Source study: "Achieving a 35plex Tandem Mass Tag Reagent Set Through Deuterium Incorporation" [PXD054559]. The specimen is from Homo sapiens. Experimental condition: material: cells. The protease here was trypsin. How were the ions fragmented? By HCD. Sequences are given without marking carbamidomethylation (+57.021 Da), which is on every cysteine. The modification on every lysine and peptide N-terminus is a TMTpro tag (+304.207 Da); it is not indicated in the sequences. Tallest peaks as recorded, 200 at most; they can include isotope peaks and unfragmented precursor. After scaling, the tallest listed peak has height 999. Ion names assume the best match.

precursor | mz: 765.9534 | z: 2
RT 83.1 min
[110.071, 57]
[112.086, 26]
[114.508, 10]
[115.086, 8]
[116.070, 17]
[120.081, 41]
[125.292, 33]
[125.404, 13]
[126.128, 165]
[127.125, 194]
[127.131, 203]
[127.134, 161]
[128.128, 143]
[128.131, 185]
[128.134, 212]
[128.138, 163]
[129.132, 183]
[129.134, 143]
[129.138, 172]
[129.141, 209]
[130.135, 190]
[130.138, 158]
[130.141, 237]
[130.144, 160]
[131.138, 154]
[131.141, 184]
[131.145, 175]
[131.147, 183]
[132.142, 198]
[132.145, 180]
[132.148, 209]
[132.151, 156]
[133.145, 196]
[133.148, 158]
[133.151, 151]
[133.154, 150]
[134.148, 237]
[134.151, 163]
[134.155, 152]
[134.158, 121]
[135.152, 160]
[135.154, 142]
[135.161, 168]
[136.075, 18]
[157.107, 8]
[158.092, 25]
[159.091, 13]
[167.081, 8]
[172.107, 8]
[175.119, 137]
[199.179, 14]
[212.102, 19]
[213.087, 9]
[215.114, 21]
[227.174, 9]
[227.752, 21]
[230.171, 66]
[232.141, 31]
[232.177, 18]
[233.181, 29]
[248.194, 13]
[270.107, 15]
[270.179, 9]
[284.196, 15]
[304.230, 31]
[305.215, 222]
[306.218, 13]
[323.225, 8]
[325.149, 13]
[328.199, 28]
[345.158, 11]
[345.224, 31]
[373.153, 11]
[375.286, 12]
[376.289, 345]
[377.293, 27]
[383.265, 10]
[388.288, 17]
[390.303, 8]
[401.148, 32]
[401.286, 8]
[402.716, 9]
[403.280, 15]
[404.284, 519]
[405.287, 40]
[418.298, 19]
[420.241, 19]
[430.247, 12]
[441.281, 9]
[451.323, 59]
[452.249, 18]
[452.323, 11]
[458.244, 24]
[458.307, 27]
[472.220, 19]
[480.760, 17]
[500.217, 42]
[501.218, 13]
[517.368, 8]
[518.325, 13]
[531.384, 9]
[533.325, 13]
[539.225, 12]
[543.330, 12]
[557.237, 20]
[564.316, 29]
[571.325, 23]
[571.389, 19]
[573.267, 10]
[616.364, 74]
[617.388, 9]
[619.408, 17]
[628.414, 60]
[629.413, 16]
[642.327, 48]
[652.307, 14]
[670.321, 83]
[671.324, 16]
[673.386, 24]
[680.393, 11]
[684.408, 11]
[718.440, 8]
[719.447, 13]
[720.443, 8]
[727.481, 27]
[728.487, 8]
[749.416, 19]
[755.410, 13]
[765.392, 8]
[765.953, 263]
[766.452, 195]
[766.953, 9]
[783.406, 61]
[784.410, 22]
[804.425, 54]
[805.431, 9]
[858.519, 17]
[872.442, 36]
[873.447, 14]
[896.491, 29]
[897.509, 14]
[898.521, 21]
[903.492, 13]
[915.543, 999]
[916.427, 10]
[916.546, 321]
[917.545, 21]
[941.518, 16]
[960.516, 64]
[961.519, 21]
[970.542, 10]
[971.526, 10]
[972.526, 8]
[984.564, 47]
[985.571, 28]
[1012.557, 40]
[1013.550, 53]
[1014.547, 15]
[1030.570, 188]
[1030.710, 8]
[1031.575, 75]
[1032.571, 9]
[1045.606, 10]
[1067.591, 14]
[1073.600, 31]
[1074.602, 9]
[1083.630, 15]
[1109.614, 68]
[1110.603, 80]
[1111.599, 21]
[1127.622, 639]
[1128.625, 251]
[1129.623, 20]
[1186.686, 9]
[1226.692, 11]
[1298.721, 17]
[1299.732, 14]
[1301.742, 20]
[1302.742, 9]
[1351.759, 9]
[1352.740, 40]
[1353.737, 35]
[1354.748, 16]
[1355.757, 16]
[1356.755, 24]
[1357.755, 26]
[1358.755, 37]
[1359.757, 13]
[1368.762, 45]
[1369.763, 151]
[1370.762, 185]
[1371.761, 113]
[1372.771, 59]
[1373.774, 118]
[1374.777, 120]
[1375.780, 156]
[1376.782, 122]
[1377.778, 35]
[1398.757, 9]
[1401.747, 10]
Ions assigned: 112.086 = imm. R-NH3, 126.128 = reporter, 127.125 = reporter, 127.131 = reporter, 127.134 = reporter, 128.128 = reporter, 128.131 = reporter, 128.134 = reporter, 128.138 = reporter, 129.132 = reporter, 129.134 = reporter, 129.138 = reporter, 129.141 = reporter, 130.135 = reporter, 130.138 = reporter, 130.141 = reporter, 130.144 = reporter, 131.138 = reporter, 131.141 = reporter, 131.145 = reporter, 131.147 = reporter, 132.142 = reporter, 132.145 = reporter, 132.148 = reporter, 132.151 = reporter, 133.145 = reporter, 133.148 = reporter, 133.151 = reporter, 133.154 = reporter, 134.148 = reporter, 134.151 = reporter, 134.155 = reporter, 134.158 = reporter, 135.152 = reporter, 135.154 = reporter, 135.161 = reporter, 157.107 = y1-H2O+, 158.092 = y1-NH3+, 175.119 = y1+, 199.179 = internal-LI-CO, 213.087 = internal-PD, 215.114 = y2-NH3+, 227.174 = internal-LI, 232.141 = y2+, 270.107 = internal-PDG, 270.179 = internal-VGL, 284.196 = internal-GLI, 305.215 = whole tag, 306.218 = whole tag isotope, 328.199 = y3-NH3+, 345.158 = internal-GMVG, 345.224 = y3+, 376.289 = a1+, 377.293 = a1+ isotope, 383.265 = internal-VGLI, 401.148 = internal-PDGM, 404.284 = b1+, 405.287 = b1+ isotope, 441.281 = y4-NH3+, 458.307 = y4+, 500.217 = internal-PDGMV, 501.218 = internal-PDGMV isotope, 557.237 = internal-PDGMVG, 564.316 = y11++, 571.389 = y5+, 616.364 = b3+, 628.414 = y6+, 629.413 = y6+ isotope, 673.386 = b4+, 727.481 = y7+, 728.487 = y7+ isotope, 765.953 = parent++, 766.452 = parent++ isotope, 766.953 = parent++ 2nd isotope, 804.425 = b5+, 805.431 = b5+ isotope, 858.519 = y8+, 898.521 = y9-NH3+, 903.492 = b6+, 915.543 = y9+, 916.546 = y9+ isotope, 917.545 = y9+ 2nd isotope, 960.516 = b7+, 961.519 = b7+ isotope, 1012.557 = y10-H2O+, 1013.550 = y10-NH3+, 1014.547 = y10-NH3+ isotope, 1030.570 = y10+, 1031.575 = y10+ isotope, 1032.571 = y10+ 2nd isotope, 1045.606 = a8+, 1073.600 = b8+, 1074.602 = b8+ isotope, 1109.614 = y11-H2O+, 1110.603 = y11-NH3+, 1111.599 = y11-NH3+ isotope, 1127.622 = y11+, 1128.625 = y11+ isotope, 1129.623 = y11+ 2nd isotope, 1186.686 = b9+
What it could be:
1. VPDGMVGLIIGR	very strong, 99%
Mods: only the fixed ones
Chemical formula: C62[13C]7H120N16[15N]2O18S
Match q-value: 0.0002
Source protein: Far upstream element-binding protein 2 (KHSRP, Q92945)
Location: 151-162
Taxon: Homo sapiens